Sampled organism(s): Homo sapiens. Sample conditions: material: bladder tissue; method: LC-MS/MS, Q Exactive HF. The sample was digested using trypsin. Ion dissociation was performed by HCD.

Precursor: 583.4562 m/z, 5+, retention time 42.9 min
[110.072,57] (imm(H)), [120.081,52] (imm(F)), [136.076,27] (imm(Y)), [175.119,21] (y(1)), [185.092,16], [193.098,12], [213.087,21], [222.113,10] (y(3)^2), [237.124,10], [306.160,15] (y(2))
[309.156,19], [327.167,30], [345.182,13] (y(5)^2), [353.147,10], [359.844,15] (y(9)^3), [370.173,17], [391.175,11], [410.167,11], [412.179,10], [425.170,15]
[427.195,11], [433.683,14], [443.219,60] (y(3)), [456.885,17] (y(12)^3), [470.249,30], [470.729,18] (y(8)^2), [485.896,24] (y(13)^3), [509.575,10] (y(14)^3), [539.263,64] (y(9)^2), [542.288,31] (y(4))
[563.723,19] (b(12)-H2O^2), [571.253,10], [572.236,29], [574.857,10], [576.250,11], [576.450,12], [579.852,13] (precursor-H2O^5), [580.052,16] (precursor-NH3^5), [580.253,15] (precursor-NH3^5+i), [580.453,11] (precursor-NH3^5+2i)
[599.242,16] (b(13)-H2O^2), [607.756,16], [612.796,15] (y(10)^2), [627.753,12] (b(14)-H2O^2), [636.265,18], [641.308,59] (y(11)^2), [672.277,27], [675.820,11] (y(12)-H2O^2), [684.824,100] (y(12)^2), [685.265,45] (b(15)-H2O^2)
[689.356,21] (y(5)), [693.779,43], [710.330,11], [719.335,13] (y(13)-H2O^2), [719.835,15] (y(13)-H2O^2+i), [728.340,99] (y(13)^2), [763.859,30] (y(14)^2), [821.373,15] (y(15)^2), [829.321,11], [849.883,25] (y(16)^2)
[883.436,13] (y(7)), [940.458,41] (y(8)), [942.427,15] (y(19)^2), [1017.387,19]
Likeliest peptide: [Acetyl]-DGRGMGGHGYGGAGDASSGFHGGHFVHMR
Estimated probability: 0.99
Theoretical neutral mass: 2912.2368 Da; Error: +2.7 ppm; Matched intensity: 70%; Taxon: Homo sapiens; Observed mass: 2912.245 Da; Order not shown by the fragments: D1-Y10, G11-A13, G23-H24